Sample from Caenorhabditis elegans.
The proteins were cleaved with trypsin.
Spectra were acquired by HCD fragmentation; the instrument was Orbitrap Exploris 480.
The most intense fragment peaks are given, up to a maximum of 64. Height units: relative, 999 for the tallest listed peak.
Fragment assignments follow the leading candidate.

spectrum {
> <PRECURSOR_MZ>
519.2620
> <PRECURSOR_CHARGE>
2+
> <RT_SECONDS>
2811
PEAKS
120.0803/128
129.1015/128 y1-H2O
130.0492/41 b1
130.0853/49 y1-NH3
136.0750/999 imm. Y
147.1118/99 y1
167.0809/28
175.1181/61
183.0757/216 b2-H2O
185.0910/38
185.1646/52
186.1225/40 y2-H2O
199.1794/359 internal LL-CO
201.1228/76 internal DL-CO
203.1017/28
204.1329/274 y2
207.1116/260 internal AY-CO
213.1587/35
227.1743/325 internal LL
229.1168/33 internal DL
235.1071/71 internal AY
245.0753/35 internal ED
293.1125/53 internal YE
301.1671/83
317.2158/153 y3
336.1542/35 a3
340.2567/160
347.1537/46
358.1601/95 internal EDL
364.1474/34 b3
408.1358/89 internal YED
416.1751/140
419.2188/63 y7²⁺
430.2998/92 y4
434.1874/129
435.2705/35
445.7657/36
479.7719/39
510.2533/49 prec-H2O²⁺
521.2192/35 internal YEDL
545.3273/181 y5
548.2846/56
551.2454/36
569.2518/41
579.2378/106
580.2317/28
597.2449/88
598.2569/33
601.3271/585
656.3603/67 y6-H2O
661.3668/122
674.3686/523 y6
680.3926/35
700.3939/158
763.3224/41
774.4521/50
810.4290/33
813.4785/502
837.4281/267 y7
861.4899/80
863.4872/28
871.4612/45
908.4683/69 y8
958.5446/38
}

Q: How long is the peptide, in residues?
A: 9 residues long.

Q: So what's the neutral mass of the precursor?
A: Result 1036.509 Da; calc: (m/z − 1.00728) × 2.

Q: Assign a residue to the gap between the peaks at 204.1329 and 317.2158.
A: Taking the difference yields 113.0829, in agreement with leucine or isoleucine (L/I), residue mass 113.0841.

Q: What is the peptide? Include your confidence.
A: [+42.0106]-SAYEDLLGK [high]